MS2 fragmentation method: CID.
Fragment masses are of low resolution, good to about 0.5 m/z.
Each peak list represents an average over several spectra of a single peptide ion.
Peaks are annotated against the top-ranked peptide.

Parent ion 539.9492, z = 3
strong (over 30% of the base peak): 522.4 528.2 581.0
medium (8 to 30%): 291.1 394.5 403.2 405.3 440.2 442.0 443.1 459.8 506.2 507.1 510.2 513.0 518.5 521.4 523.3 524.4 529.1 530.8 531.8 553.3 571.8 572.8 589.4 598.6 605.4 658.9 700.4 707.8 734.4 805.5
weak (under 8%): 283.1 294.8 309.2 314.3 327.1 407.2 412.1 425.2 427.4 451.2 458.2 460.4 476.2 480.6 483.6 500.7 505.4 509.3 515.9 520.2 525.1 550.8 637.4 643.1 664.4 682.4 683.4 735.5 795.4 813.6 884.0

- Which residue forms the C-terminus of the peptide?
  K = lysine.

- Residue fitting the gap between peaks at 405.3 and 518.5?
  A difference of 113.2 is observed; it matches leucine or isoleucine (L/I), residue mass 113.1.

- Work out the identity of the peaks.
  y3 at 291.1, y8++ at 403.2, y4 at 405.3, b4-H2O at 440.2, b4 at 458.2, y9++ at 459.8, y5 at 518.5, y10++ at 524.4, b10++ at 550.8, b5-H2O at 553.3, y11++ at 581.0, b11-H2O++ at 598.6, y6 at 605.4, y12++ at 637.4, b12++ at 664.4, b6-H2O at 682.4, b6-NH3 at 683.4, b6 at 700.4, y7 at 734.4, y7 isotope at 735.5, y8 at 805.5, b7 at 813.6

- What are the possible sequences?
  ESQILEIAESLNSGK 99%

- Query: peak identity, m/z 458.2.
  The peak at m/z 458.2 is b4: the first 4 residues (ESQI), charge 1+.

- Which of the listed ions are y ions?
  y3, y4, y5, y6, y7, y8, y9, y10, y11 and y12.

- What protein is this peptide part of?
  Midasin (mdn1, O94248), residues 2771 to 2785.

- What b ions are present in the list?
  b4, b6, b7, b10 and b12.